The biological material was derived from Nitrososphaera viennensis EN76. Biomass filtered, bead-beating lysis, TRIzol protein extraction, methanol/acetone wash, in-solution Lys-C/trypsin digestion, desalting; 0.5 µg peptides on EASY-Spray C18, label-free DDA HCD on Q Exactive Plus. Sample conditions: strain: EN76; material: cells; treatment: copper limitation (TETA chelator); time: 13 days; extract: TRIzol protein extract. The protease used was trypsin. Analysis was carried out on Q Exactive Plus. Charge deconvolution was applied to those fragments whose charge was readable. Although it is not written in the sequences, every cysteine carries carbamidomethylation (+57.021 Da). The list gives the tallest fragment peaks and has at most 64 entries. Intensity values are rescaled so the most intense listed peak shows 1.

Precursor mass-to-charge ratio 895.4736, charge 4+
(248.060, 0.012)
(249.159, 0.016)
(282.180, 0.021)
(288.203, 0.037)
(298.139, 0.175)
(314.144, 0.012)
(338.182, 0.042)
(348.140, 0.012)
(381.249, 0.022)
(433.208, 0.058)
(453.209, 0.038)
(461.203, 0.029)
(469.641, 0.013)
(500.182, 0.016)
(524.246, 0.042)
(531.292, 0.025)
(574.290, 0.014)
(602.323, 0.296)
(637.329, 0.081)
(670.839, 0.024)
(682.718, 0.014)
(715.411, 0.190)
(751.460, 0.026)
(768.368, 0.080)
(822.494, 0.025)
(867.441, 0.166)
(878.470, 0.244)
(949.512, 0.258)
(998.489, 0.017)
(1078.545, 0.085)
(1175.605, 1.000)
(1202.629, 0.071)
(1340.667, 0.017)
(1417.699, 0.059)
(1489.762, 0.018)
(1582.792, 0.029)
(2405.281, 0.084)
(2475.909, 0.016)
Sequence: SLHDALMVMKDVLEKPAIVAGGGAPEAYIANELR
Probability correct: 0.99
Elemental formula: C158H260N42O48S2
Error: +0.5 ppm
Bonds covered: 18 of 33
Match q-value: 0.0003
Species: Nitrososphaera viennensis
Residues the ladder does not order: S1-H3, K10-V12, L13-E14, K15-A20, G21-A24, N31-E32, L33-R34
Peak labels:
(248.060, 0.012) = ?
(249.159, 0.016) = ?
(282.180, 0.021) = int(PAI)
(288.203, 0.037) = y2
(298.139, 0.175) = int(APE)
(314.144, 0.012) = ?
(338.182, 0.042) = b3
(348.140, 0.012) = ?
(381.249, 0.022) = int(PAIV)
(433.208, 0.058) = ?
(453.209, 0.038) = b4
(461.203, 0.029) = int(PEAY)
(469.641, 0.013) = ?
(500.182, 0.016) = ?
(524.246, 0.042) = b5
(531.292, 0.025) = y4
(574.290, 0.014) = int(PEAYI)
(602.323, 0.296) = y5
(637.329, 0.081) = b6
(670.839, 0.024) = b12²⁺
(682.718, 0.014) = ?
(715.411, 0.190) = y6
(751.460, 0.026) = ?
(768.368, 0.080) = b7
(822.494, 0.025) = ?
(867.441, 0.166) = b8
(878.470, 0.244) = y7
(949.512, 0.258) = y8
(998.489, 0.017) = b9
(1078.545, 0.085) = y9
(1175.605, 1.000) = y10
(1202.629, 0.071) = b24²⁺
(1340.667, 0.017) = b12
(1417.699, 0.059) = y14
(1489.762, 0.018) = ?
(1582.792, 0.029) = b14
(2405.281, 0.084) = ?
(2475.909, 0.016) = ?